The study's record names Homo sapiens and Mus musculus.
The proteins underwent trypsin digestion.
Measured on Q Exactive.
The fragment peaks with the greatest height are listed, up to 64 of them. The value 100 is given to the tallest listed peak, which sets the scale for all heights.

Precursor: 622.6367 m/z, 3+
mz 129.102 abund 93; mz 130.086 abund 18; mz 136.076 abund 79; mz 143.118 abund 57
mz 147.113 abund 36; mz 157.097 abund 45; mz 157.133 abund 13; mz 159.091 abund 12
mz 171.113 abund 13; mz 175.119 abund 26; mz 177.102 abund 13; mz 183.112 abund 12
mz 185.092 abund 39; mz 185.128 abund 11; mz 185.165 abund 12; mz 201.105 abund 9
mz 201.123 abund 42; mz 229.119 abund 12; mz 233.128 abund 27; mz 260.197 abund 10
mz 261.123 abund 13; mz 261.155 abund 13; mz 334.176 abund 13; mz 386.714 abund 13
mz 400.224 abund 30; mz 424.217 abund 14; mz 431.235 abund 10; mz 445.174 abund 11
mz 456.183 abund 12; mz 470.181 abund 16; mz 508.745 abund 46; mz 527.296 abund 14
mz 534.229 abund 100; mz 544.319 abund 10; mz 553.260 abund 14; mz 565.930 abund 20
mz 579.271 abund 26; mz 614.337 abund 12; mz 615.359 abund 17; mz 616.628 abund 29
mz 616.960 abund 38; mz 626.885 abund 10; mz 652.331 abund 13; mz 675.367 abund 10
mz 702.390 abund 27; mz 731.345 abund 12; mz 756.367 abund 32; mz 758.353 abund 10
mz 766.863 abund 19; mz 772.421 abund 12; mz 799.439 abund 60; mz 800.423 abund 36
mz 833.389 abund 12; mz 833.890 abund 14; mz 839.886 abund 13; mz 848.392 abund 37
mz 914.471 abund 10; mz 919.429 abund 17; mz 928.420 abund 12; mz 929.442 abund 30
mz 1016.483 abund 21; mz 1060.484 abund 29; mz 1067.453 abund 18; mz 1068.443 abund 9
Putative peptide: GIYAYGFEKPSAIQQR with a potassium ion in place of a proton (+37.956 Da) (unlocalised) (probable, 90%)
Observed mass: 1864.888 Da
Peak assignments:
136.076,immonium Y
143.118,a2
157.097,int(PS-CO)
157.133,int(AI-CO)
171.113,b2
175.119,y1
185.092,int(PS)
185.128,int(AI)
334.176,b3
400.224,y7^2
431.235,y3
527.296,y4-NH3
534.229,b9^2
544.319,y4
565.930,y14^3
615.359,y5
616.628,prec-H2O^3
616.960,prec-NH3^3
702.390,y6
731.345,y12^2
758.353,y13-NH3^2
766.863,y13^2
799.439,y7
839.886,y14-NH3^2
848.392,y14^2
1067.453,b9